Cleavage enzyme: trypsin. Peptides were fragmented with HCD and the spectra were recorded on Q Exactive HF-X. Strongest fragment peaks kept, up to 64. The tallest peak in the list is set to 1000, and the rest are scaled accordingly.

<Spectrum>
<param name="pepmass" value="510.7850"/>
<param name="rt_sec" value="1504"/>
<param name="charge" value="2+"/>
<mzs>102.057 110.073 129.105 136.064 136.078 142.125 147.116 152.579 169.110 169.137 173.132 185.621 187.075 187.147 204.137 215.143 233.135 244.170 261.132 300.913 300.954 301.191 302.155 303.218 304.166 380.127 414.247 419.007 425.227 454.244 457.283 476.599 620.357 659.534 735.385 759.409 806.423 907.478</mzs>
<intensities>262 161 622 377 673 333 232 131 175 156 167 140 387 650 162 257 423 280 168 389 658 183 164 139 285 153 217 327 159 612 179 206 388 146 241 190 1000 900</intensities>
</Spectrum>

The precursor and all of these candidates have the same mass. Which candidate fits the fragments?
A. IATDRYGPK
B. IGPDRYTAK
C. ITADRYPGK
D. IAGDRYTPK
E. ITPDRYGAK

Answer: C
Matches (b and y ions) = 7 for A, 3 for B, 9 for C, 4 for D and 5 for E.

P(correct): 99%
Identified fragments:
147.116 y1
204.137 y2
301.191 y3
620.357 y5
735.385 y6
806.423 y7
907.478 y8
454.244 y8++
215.143 b2
129.105 y1-H2O
187.147 a2
187.075 int AD
136.078 immonium Y